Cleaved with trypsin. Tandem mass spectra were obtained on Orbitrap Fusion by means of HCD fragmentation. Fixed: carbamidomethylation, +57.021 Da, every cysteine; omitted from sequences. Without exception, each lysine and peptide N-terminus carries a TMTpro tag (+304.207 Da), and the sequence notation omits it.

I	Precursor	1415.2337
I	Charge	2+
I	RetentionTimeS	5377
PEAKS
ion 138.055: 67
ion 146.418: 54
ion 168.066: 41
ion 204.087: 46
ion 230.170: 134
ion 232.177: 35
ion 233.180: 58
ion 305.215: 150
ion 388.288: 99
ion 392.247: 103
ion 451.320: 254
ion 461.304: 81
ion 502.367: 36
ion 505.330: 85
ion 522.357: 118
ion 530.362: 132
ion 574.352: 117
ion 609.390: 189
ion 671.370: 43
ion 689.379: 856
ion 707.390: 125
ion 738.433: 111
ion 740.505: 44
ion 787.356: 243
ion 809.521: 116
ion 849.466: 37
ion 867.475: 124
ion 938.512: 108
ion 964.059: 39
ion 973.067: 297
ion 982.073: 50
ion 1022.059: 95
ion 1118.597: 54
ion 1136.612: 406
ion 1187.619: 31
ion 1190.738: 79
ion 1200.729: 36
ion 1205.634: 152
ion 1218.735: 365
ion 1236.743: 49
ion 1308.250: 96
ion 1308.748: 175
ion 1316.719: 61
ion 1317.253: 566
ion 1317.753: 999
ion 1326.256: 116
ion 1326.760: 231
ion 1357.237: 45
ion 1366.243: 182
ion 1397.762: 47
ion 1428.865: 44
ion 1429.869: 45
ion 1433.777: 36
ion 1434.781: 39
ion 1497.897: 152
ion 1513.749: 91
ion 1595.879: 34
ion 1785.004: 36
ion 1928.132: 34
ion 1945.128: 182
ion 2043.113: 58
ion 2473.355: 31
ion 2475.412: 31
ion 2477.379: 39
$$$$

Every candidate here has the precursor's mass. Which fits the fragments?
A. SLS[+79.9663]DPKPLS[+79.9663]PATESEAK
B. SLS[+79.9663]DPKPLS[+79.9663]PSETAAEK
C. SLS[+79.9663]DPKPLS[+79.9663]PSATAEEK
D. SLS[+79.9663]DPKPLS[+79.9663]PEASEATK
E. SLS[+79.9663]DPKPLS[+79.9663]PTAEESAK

E: SLS[+79.9663]DPKPLS[+79.9663]PTAEESAK. Per candidate, the matched b and y ions number 12 for A, 9 for B, 9 for C, 9 for D and 14 for E.

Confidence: firm
Peaks accounted for: b4-H3PO4 689.379, y8 1136.612, b6-H3PO4 1218.735, y13-H3PO4^2+ 973.067, y1 451.320, b4 787.356, y3 609.390, prec-H3PO4^2+ 1366.243, y13-H3PO4 1945.128, y9-H3PO4 1205.634, whole tag 305.215, internal-PK 530.362, y5 867.475, y2 522.357, b3-H3PO4 574.352, y4 738.433, y6 938.512, b1 392.247, y13^2+ 1022.059, y11 1513.749, b2 505.330, b6 1316.719, y13 2043.113, y8-H2O 1118.597, b8-H3PO4 isotope 1429.869, b8-H3PO4 1428.865, internal-PKPL 740.505, y5-H2O 849.466, internal-PK-CO 502.367, b9-H3PO4 1595.879